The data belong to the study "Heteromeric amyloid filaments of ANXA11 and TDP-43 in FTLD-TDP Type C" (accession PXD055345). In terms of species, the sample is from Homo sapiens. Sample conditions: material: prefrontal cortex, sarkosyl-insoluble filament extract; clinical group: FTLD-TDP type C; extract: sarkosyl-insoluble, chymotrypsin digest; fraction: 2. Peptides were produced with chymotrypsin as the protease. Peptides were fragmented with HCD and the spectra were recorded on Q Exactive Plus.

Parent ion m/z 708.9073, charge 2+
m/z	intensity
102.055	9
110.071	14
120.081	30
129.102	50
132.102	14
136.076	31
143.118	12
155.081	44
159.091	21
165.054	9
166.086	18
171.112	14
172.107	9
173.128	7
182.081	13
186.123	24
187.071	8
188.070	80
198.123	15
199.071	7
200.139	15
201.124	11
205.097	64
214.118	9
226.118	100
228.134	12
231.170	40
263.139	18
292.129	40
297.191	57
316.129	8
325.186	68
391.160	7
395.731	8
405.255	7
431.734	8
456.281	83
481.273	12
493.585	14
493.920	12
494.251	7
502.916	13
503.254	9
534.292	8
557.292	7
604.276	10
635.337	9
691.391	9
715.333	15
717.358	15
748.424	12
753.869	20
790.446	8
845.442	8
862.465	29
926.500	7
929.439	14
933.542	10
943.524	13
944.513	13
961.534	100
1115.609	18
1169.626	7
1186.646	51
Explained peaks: 132.102 y1 +L, 231.170 y2 +V, 456.281 y5 +PGA, 534.292 b4, 635.337 b5 +T, 748.424 b6 +L, 862.465 b7 +N, 431.734 b7^2, 961.534 b8 +V, 481.273 b8^2, 1115.609 b10 +PG, 1186.646 b11 +A, 845.442 b7-17, 943.524 b8-18, 944.513 b8-17, 1169.626 b11-17, 933.542 a8, 226.118 internal PGA, 228.134 internal GAV, 325.186 internal VPGA, 102.055 imm. E, 136.076 imm. Y
First choice: KYIETLNVPGAVL
How sure: confident
Formula: C66H109N15O19
Error: -1.7 ppm
Matched intensity: 46%
Cleavages seen: 8 of 12
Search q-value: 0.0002
Precursor neutral mass: 1415.800 Da
Residues the ladder does not order: K1-E4, P9-G10